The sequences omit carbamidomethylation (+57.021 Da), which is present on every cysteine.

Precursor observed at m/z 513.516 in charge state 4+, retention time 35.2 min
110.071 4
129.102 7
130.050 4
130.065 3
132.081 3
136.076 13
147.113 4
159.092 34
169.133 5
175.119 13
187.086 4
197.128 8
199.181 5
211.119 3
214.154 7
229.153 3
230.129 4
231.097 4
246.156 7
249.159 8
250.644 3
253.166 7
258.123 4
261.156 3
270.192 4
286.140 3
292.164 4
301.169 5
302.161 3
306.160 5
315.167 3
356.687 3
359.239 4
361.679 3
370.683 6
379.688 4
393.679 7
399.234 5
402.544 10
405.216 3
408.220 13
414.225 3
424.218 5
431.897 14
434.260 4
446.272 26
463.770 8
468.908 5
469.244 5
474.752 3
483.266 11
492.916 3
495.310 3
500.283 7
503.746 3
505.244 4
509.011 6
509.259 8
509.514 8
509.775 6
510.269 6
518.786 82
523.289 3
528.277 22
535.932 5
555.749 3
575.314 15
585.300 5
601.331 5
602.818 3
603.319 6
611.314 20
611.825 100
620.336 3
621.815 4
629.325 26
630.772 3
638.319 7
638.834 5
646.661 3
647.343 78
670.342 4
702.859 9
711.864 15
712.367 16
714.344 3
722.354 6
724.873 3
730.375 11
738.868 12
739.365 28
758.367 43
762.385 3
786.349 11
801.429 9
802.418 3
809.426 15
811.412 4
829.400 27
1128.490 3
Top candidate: LREETEAWARPHESLAR (firm)
Molecular formula: C88H139N29O28
Bond coverage: 16 of 16
Precursor neutral mass: 2050.035 Da
Matched peaks:
  175.119 y1
  246.156 y2
  359.239 y3
  446.272 y4
  575.314 y5
  712.367 y6
  356.687 y6++
  809.426 y7
  405.216 y7++
  483.266 y8++
  518.786 y9++
  611.825 y10++
  408.220 y10+++
  647.343 y11++
  431.897 y11+++
  711.864 y12++
  762.385 y13++
  646.661 y16+++
  270.192 b2
  399.234 b3
  528.277 b4
  629.325 b5
  315.167 b5++
  758.367 b6
  379.688 b6++
  829.400 b7
  621.815 b10++
  670.342 b11++
  738.868 b12++
  492.916 b12+++
  535.932 b13+++
  474.752 y8-NH3++
  509.775 y9-H2O++
  602.818 y10-H2O++
  638.834 y11-NH3++
  702.859 y12-H2O++
  253.166 b2-NH3
  510.269 b4-H2O
  611.314 b5-H2O
  306.160 b5-H2O++
  370.683 b6-H2O++
  500.283 a4
  601.331 a5
  730.375 a6
  509.011 parent-H2O++++
  509.259 parent-NH3++++
  230.129 int. AW-CO
  231.097 int. ET
  258.123 int. AW
  414.225 int. WAR
  110.071 imm(H)
  159.092 imm(W)
  509.514 parent-NH3++++ iso1

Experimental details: Material from Homo sapiens was analysed. Precursors were fragmented using HCD.